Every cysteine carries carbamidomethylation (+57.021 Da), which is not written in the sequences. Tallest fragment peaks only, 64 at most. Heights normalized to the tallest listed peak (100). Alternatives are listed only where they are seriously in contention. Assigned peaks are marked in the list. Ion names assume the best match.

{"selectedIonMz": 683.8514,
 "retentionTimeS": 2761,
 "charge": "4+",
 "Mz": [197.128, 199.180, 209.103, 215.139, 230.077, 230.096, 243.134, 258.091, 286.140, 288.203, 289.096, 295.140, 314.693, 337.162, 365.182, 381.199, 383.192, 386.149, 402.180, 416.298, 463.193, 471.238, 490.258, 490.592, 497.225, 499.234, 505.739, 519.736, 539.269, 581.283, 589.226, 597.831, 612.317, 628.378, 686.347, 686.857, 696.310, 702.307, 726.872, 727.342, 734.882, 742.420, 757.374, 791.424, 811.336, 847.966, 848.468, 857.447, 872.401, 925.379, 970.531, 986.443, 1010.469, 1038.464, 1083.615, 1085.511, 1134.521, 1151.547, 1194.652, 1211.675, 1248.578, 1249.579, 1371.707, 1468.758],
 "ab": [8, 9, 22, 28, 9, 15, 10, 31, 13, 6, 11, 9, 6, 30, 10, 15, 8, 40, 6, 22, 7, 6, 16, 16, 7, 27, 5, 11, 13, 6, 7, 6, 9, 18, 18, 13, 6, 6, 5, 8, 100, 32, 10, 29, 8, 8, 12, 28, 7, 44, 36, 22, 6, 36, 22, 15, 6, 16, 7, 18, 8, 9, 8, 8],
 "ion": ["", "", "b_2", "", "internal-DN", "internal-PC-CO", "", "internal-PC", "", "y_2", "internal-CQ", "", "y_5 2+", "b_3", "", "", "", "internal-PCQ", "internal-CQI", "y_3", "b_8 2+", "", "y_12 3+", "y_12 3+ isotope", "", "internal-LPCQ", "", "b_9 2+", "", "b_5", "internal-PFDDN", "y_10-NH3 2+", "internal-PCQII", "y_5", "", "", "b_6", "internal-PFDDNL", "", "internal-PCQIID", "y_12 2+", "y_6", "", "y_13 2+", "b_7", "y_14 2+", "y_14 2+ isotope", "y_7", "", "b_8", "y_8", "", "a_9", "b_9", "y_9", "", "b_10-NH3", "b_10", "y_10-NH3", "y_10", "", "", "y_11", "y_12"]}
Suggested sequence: AHQPFDDNLLLPCQIIDNPDKLR (confidence 0.99)
Calculated mass: 2731.3752 Da
Precursor error: +0.5 ppm
Matched intensity: 75%
Bonds covered: 18 of 22
From protein: Fe-S oxidoreductase (COPRO5265_1239, B5Y9U8)
Stretches of unproven order: A1-H2, P4-F5, P19-D20, L22-R23

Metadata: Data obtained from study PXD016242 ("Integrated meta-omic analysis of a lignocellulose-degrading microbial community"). The sample: organism: SEM1b microbial consortium (Ruminiclostridium thermocellum, Coprothermobacter proteolyticus, Methanothermobacter thermautotrophicus and others); material: cells from culture; medium: spruce cellulose medium; time: 23 h. Digestion of the proteins employed trypsin. Instrument: Q Exactive (fragmentation by HCD).